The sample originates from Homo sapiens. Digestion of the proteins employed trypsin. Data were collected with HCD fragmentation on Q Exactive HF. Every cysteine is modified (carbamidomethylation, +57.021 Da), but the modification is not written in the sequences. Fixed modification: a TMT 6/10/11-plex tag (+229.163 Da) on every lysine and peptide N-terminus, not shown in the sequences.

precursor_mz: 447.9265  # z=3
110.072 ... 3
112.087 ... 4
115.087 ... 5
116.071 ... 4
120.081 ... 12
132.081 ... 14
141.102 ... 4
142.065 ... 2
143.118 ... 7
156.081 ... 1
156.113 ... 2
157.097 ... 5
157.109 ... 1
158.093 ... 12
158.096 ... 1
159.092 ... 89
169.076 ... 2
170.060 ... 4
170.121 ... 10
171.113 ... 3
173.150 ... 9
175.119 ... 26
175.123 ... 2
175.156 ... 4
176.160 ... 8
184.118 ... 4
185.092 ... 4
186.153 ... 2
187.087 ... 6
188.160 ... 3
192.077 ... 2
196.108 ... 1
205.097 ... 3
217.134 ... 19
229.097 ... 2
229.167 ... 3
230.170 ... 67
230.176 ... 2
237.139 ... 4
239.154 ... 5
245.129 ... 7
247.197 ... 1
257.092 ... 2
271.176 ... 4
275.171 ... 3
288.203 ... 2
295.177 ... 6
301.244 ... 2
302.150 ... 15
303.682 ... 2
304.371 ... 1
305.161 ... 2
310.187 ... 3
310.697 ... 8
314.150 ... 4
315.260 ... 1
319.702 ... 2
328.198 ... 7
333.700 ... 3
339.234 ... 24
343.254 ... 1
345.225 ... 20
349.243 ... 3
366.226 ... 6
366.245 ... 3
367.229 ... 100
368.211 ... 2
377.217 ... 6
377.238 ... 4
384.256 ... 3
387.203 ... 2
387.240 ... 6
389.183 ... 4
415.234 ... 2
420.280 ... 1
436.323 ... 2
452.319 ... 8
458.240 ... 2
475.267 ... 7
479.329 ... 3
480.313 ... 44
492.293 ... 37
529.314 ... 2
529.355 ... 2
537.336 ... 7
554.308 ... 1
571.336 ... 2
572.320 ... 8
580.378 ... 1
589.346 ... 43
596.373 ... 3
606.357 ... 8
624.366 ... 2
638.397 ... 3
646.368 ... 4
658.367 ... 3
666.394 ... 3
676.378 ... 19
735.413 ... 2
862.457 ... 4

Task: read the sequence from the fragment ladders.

The precursor m/z of 447.9265 at charge 3+ translates to a neutral mass of 1340.758 Da.

Stepping through the y ions from the C-terminus, beginning from water plus a proton (19.018):
y1 175.119: +156.101 = R
y2 288.203: +113.084 = L/I
y3 345.225: +57.022 = G
y4 492.293: +147.068 = F
y5 589.346: +97.053 = P
y6 676.378: +87.032 = S
y7 862.457: +186.079 = W
Delta mass, final y ion to intact peptide (MH+): 479.31 = a gap, perhaps H + L/I, after taking off the terminal +229.16

b series, reading in from the N-terminus, initial value a proton (1.007):
b1 367.229: +366.222 = H with the terminal +229.16
b2 480.313: +113.084 = L/I
b3 666.394: +186.081 = W

The peptide that matches is HLWSPFGLR, with a calculated mass of 1340.756 Da. The steps do not tell L from I, so the letters chosen there are not shown by the ladders.

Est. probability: 0.99
Peak annotations: 110.072 [H immonium]; 112.087 [R-NH3 immonium]; 120.081 [F immonium]; 143.118 [internal-GL-CO]; 157.097 [internal-SP-CO]; 157.109 [y1-H2O]; 158.093 [y1-NH3]; 159.092 [W immonium]; 171.113 [internal-GL]; 175.119 [y1]; 184.118 [b1^2]; 185.092 [internal-SP]; 205.097 [internal-FG]; 217.134 [internal-PF-CO]; 230.170 [tag ion]; 245.129 [internal-PF]; 271.176 [y2-NH3]; 288.203 [y2]; 295.177 [y5^2]; 302.150 [internal-PFG]; 328.198 [y3-NH3]; 333.700 [b3^2]; 339.234 [a1]; 345.225 [y3]; 367.229 [b1]; 368.211 [b4-H2O^2]; 377.217 [b4^2]; 387.203 [internal-LWS]; 389.183 [internal-SPFG]; 415.234 [internal-PFGL]; 452.319 [a2]; 475.267 [y4-NH3]; 480.313 [b2]; 492.293 [y4]; 572.320 [y5-NH3]; 589.346 [y5]; 638.397 [a3]; 658.367 [y6-H2O]; 666.394 [b3]; 676.378 [y6]; 735.413 [b4-H2O]; 862.457 [y7]